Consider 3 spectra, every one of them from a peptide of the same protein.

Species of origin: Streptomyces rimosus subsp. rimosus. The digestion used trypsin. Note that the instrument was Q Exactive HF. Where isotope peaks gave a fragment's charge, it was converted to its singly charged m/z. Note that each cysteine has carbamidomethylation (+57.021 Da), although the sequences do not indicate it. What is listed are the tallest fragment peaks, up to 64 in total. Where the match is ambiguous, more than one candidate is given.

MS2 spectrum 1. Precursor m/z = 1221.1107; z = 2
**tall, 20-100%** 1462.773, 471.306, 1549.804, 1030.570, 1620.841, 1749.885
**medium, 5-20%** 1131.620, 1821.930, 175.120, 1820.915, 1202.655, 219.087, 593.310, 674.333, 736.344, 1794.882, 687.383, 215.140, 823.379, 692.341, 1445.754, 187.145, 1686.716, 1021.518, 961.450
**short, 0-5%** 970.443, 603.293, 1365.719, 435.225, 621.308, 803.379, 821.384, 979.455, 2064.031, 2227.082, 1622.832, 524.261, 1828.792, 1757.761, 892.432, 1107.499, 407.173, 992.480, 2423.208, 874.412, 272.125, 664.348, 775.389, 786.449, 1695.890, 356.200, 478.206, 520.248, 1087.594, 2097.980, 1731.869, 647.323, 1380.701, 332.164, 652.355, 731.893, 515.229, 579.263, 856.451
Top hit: TLYGWAEASPYATPFVTDPAKR [99%]
Peak labels: 1462.773: y_13 | 471.306: y_4 | 1549.804: y_14 | 1030.570: y_9 | 1620.841: y_15 | 1749.885: y_16 | 1131.620: y_10 | 1821.930: y_17 isotope | 175.120: y_1 | 1820.915: y_17 | 1202.655: y_11 | 593.310: a_5 | 674.333: b_6-H2O | 687.383: y_6 | 215.140: b_2 | 692.341: b_6 | 1445.754: y_13-NH3 | 187.145: a_2 | 961.450: b_9-H2O | 603.293: b_5-H2O | 1365.719: y_12 | 435.225: b_4 | 621.308: b_5 | 803.379: b_7-H2O | 821.384: b_7 | 979.455: b_9 | 2064.031: y_19 | 2227.082: y_20 | 407.173: int YGW | 874.412: b_8-H2O | 272.125: int AEA | 664.348: a_6 | 786.449: y_7 | 1731.869: y_16-H2O | 332.164: int PYA | 731.893: y_13 2+

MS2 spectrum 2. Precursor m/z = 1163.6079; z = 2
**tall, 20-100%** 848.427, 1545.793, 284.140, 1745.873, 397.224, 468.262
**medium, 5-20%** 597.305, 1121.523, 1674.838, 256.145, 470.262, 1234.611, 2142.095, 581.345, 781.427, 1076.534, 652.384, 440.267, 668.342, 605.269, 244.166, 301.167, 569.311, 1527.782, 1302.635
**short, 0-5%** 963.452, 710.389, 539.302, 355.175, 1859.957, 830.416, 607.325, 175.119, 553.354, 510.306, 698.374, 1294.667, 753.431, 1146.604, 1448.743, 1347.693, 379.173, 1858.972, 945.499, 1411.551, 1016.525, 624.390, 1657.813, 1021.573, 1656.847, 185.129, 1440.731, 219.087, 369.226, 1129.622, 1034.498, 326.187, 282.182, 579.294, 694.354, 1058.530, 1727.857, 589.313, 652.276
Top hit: LAPWLAEPTLISADPGSHPEPK [99%]
Peak labels: 848.427: y_8 | 1545.793: y_15 | 284.140: int PW | 1745.873: y_17 | 397.224: int PWL | 468.262: b_4 | 597.305: int PWLAE | 1121.523: y_11 | 1674.838: y_16 | 256.145: int PW-CO | 470.262: y_4 | 1234.611: y_12 | 2142.095: y_20 | 581.345: b_5 | 781.427: b_7 | 652.384: b_6 | 440.267: a_4 | 605.269: int PGSHPE | 244.166: y_2 | 1527.782: y_15-H2O | 963.452: y_9 | 355.175: int APW | 830.416: y_8-H2O | 607.325: y_5 | 553.354: a_5 | 753.431: a_7 | 1448.743: y_14 | 1347.693: y_13 | 379.173: int PGSH | 1858.972: y_18 | 624.390: a_6 | 1657.813: y_16-NH3 | 185.129: b_2 | 1034.498: y_10 | 282.182: b_3 | 694.354: y_6 | 1727.857: y_17-H2O | 589.313: y_5-H2O

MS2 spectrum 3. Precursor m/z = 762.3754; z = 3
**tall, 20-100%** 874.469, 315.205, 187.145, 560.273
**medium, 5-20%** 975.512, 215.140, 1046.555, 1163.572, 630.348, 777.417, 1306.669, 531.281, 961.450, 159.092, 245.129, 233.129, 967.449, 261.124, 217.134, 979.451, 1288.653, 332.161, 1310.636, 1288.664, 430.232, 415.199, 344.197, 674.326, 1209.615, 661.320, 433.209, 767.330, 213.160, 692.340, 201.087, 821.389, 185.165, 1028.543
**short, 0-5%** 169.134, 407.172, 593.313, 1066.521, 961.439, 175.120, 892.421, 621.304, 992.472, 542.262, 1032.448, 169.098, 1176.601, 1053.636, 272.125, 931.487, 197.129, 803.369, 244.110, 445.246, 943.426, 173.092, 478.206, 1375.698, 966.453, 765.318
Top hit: TLYGWAEASPYATPFVTDPAK [99%]
Peak labels: 874.469: y_8 | 315.205: y_3 | 187.145: a_2 | 560.273: int PFVTD | 975.512: y_9 | 215.140: b_2 | 1046.555: y_10 | 630.348: y_6 | 777.417: y_7 | 1306.669: y_12 | 531.281: y_5 | 159.092: imm. W | 245.129: int PF | 233.129: int PY-CO | 261.124: int PY | 217.134: int PF-CO | 979.451: b_9 | 1288.653: y_12-H2O | 332.161: int PYA | 430.232: y_4 | 344.197: int PFV | 674.326: b_6-H2O | 1209.615: y_11 | 433.209: int PYAT | 692.340: b_6 | 201.087: int AE | 821.389: b_7 | 1028.543: y_10-H2O | 407.172: int YGW | 593.313: a_5 | 961.439: b_9-H2O | 892.421: b_8 | 621.304: b_5 | 169.098: int PA | 272.125: int AEA | 197.129: b_2-H2O | 803.369: b_7-H2O | 244.110: int GW | 445.246: int TPFV | 173.092: int AT | 478.206: int YGWA | 1375.698: y_13-H2O

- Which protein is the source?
  Phosphoserine aminotransferase (serC2, A0ABY3Z034).

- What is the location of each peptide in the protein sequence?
  LAPWLAEPTLISADPGSHPEPK (113-134), TLYGWAEASPYATPFVTDPAK (283-303), TLYGWAEASPYATPFVTDPAKR (283-304).

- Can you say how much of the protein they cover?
  The coverage comes to 44 of 372 residues, or 12%.